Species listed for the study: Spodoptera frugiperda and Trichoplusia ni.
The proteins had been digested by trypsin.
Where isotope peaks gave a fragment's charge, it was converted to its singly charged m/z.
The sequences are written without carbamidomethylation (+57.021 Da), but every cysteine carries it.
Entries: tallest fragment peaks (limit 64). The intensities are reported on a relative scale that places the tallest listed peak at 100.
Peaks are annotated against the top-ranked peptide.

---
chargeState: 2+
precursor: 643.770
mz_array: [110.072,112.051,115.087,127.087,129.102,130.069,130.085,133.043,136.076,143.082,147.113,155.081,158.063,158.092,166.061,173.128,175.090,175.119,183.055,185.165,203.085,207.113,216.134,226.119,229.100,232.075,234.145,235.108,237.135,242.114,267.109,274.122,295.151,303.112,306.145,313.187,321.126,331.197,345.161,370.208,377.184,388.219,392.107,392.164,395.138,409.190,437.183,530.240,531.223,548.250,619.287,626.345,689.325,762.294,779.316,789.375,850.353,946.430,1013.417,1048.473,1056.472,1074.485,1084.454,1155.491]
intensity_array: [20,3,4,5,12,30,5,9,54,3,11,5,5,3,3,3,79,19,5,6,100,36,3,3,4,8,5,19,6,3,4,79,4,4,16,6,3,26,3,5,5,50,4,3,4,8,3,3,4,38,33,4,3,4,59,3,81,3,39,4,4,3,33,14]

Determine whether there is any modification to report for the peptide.
No, none.

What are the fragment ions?
  147.113 y(1)
  234.145 y(2)
  331.197 y(3)
  388.219 y(4)
  548.250 y(5)
  619.287 y(6)
  779.316 y(7)
  850.353 y(8)
  1013.417 y(9)
  1084.454 y(10)
  1155.491 y(11)
  203.085 b(2)
  274.122 b(3)
  437.183 b(4)
  129.102 y(1)-H2O
  130.085 y(1)-NH3
  216.134 y(2)-H2O
  313.187 y(3)-H2O
  370.208 y(4)-H2O
  530.240 y(5)-H2O
  531.223 y(5)-NH3
  762.294 y(7)-NH3
  175.090 a(2)
  409.190 a(4)
  115.087 internal-AA-CO
  127.087 internal-GP-CO
  143.082 internal-AA
  155.081 internal-GP
  207.113 internal-AY-CO
  232.075 internal-AC
  235.108 internal-AY
  242.114 internal-GPS
  303.112 internal-ACA
  306.145 internal-AAY
  377.184 internal-AAYA
  392.107 internal-CAC
  395.138 internal-YAC
  133.043 immonium C(cam)
  136.076 immonium Y

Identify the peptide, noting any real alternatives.
MAAYACACGPSK
Assignment confidence: 99%
Not ruled out: n/a

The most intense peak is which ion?
m/z 203.085: b(2), the first 2 residues (MA), charge 1+.

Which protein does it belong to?
NADH dehydrogenase [ubiquinone] flavoprotein 1, mitochondrial (LOC118281852, A0A9R0DRT6, Spodoptera frugiperda), residues 466 to 477; number of other genes with the same peptide: 1.